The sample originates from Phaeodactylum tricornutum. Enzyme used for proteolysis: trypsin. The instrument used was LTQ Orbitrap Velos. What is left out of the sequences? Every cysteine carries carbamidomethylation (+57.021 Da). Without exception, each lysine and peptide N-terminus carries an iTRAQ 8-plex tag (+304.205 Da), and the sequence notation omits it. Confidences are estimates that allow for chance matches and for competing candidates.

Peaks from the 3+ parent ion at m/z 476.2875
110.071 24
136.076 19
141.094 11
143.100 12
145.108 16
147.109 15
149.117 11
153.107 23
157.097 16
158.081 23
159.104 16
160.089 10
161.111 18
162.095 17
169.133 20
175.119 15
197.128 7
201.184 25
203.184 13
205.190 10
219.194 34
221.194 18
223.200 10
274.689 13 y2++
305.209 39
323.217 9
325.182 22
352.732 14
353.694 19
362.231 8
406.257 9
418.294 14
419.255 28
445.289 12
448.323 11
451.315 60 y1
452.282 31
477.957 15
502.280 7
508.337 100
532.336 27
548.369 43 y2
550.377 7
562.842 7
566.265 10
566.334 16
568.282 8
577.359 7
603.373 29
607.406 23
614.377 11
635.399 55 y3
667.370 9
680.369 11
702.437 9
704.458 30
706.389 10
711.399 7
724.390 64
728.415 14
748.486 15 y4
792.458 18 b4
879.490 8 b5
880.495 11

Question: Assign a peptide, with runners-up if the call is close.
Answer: M(ox)NLISPK
Conf.: 0.95

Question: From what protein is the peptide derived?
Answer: Geranylgeranyl diphosphate reductase, chloroplastic (PTTT1_LOCUS1495, A0A8J9T4A5), residues 4 to 10.

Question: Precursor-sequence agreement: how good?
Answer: The error is -4.8 ppm relative to the theoretical m/z of 476.2898.

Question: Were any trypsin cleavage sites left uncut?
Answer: None.

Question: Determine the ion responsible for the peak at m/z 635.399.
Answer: m/z 635.399 = y3; the last 3 residues (SPK), charge 1+.